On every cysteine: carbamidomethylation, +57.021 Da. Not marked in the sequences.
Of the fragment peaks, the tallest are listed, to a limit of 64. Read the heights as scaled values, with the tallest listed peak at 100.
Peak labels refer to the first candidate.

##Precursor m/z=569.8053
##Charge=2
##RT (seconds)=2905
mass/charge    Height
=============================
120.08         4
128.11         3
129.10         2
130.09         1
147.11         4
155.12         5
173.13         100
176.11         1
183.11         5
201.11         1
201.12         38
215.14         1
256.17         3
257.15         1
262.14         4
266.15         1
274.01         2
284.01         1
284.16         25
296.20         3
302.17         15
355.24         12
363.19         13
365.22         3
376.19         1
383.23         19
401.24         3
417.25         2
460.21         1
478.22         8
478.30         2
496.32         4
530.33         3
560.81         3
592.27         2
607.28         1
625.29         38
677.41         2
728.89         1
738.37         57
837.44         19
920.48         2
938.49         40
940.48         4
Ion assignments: F immonium at 120.08, y(1)-H2O at 129.10, y(1)-NH3 at 130.09, y(1) at 147.11, a(2) at 173.13, b(2)-H2O at 183.11, b(2) at 201.12, int LT at 215.14, y(2) at 262.14, b(3)-H2O at 284.16, b(3) at 302.17, y(3) at 363.19, int LFD at 376.19, b(4)-H2O at 383.23, b(4) at 401.24, y(4) at 478.22, b(5)-H2O at 496.32, precursor-H2O^2+ at 560.81, y(5)-H2O at 607.28, y(5) at 625.29, y(6) at 738.37, y(7) at 837.44, y(8)-H2O at 920.48, y(8) at 938.49
ID: SLTVLFDTDK - secure, 99%
Theoretical neutral mass: 1137.5918 Da
Precursor error: +3.8 ppm
Protein's organism: Homo sapiens

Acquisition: The sample under study is from Homo sapiens. Fragmentation = HCD.